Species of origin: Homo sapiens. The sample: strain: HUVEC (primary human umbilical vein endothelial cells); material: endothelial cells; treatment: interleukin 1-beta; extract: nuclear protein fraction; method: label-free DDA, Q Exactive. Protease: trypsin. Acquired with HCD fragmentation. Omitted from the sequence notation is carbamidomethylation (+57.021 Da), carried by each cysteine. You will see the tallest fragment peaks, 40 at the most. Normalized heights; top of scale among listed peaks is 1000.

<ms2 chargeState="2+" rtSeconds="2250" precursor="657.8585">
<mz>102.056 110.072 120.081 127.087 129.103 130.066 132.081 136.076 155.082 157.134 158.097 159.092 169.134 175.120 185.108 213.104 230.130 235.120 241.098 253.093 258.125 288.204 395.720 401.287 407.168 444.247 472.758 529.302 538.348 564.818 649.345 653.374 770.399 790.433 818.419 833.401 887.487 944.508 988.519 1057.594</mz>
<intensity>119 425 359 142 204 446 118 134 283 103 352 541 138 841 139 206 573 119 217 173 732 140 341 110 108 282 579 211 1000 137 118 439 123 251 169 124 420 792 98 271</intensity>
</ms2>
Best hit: WAIGPHDHILR
Match probability: 99%
Next best: none close
PTMs: none
Molecular formula: C61H91N19O14
Calculated monoisotopic mass: 1313.6993 Da
Backbone bonds with an ion: 10 of 10
Protein: Hedgehog-interacting protein (HHIP, Q96QV1)
Residues: 310-320
Organism: Homo sapiens
Order taken from the database: none
Labelled peaks: immonium H at 110.072, internal GP-CO at 127.087, internal GP at 155.082, immonium W at 159.092, y1 at 175.120, a2 at 230.130, internal PH at 235.120, internal HD at 253.093, b2 at 258.125, y2 at 288.204, y6++ at 395.720, y3 at 401.287, internal GPHD at 407.168, y7++ at 444.247, y8++ at 472.758, y9++ at 529.302, y4 at 538.348, y10++ at 564.818, prec-NH3++ at 649.345, y5 at 653.374, y6 at 790.433, y7 at 887.487, y8 at 944.508, y9 at 1057.594